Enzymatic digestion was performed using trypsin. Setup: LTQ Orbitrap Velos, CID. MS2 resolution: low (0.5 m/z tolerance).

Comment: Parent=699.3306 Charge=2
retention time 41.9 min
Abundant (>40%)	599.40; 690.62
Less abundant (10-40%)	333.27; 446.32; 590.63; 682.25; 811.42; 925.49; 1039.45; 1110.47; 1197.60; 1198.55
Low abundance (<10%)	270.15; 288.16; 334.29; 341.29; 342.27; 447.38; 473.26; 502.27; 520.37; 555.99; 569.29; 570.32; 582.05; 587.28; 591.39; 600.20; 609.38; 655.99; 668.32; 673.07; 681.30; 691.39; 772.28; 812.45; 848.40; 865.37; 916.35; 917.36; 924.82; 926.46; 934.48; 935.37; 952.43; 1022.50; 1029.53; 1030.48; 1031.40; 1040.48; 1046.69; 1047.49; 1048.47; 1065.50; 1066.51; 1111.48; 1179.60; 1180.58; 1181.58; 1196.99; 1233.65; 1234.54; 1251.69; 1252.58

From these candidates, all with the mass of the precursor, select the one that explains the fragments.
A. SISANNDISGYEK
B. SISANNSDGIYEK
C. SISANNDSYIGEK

C

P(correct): 99%
Peak identities:
y3 333.27
y4 446.32
y5 609.38
y7 811.42
y8 925.49
y9 1039.45
y9^2 520.37
y10 1110.47
y10^2 555.99
y11 1197.60
y11^2 599.40
b3 288.16
b6 587.28
b9 952.43
b10 1065.50
b12 1251.69
y11-17 1180.58
b4-18 341.29
b9-17 935.37
b10-18 1047.49
b10-17 1048.47
p-18^2 690.62
y4 iso1 447.38
y7 iso1 812.45
y8 iso1 926.46
y9 iso1 1040.48
b10 iso1 1066.51
y10 iso1 1111.48
y11-17 iso1 1181.58
y11 iso1 1198.55
b12 iso1 1252.58